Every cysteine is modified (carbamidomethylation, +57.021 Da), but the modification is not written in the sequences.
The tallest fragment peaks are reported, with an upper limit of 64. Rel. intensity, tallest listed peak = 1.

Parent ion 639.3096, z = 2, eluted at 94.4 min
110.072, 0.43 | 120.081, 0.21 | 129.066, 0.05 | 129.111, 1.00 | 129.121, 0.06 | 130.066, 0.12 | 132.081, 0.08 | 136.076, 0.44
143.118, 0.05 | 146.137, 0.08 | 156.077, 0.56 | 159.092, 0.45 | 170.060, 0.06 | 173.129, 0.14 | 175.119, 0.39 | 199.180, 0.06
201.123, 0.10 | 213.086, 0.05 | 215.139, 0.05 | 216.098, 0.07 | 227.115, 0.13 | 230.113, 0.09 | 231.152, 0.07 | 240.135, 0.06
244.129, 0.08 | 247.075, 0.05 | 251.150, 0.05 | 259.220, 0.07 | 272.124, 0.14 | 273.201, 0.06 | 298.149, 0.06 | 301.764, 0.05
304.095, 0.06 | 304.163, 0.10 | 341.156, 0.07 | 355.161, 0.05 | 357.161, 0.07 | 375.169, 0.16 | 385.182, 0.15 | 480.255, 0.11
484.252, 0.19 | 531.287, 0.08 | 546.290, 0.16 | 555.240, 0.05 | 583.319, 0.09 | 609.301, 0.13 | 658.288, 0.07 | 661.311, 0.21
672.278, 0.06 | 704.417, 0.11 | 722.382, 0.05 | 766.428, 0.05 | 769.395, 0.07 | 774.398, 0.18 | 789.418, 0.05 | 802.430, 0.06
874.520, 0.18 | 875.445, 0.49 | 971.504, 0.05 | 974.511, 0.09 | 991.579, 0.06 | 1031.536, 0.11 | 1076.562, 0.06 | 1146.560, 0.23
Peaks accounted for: y1+ 175.119, y2+ 304.163, y4+ 546.290, y5+ 661.311, y6+ 774.398, y7+ 875.445, y8+ 974.511, y9+ 1031.536, y10+ 1146.560, b2+ 247.075, b3+ 304.095, N(deam)GV internal 272.124
Top hit: MN(deam)GVTLDLEER
P(correct): 0.99
Other contenders: n/a
Modifications: deamidation on N2 | Molecular formula: C52H88N14O21S | Calculated mass: 1276.5969 Da | Precursor error: +6.0 ppm | Explained intensity: 24% | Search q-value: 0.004 | Protein's organism: Homo sapiens | Observed mass: 1276.605 Da | Order taken from the database: L8-E9

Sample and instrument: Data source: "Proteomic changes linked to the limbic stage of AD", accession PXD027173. The sample derives from Homo sapiens. Sample details: material: brain tissue, entorhinal cortex; clinical group: Alzheimer's disease (Braak stage III-IV); extract: NAS-d3 chemical acetylation, unenriched peptides (global proteome and acetylome). enzyme=trypsin. MS2 spectra: HCD, acquired on Q Exactive HF.